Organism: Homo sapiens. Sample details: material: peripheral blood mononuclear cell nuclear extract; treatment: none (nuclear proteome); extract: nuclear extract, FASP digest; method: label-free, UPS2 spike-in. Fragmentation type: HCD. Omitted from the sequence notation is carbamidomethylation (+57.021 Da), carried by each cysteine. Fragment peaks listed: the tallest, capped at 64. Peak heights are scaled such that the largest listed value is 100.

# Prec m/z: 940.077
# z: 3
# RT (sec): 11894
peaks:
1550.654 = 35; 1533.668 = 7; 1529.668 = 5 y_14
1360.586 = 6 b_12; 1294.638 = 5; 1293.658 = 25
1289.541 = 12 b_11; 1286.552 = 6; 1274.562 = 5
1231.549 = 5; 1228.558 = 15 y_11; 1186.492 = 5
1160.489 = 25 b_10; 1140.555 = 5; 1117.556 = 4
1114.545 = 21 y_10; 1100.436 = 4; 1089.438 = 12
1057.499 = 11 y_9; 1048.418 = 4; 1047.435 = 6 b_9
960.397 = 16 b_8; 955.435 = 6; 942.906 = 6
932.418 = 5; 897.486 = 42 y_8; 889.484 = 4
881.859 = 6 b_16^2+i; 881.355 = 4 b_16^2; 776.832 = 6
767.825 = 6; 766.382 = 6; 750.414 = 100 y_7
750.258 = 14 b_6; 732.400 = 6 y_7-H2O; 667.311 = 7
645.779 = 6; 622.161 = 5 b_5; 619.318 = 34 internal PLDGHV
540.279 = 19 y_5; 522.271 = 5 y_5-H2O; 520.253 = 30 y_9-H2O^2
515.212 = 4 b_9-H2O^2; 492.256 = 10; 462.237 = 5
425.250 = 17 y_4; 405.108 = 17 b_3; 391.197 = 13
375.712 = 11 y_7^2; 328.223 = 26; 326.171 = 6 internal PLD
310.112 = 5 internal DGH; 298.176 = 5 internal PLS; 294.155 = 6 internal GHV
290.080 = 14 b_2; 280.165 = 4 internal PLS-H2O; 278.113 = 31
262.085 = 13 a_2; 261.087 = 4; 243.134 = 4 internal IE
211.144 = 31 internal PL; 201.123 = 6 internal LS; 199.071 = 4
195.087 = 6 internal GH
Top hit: CEDCGKPLSIEADDNGCFPLDGHVL
Est. probability: 99%
PTMs: only the fixed ones
Formula: C117H180N32O43S3
Calculated mass: 2817.2044 Da
Protein match: Zyxin (ZYX, Q15942)
Protein's organism: Homo sapiens
Observed mass: 2817.209 Da
Residues whose order the peaks leave open: C1-E2, C4-G5, P7-L8, P19-L20, G22-L25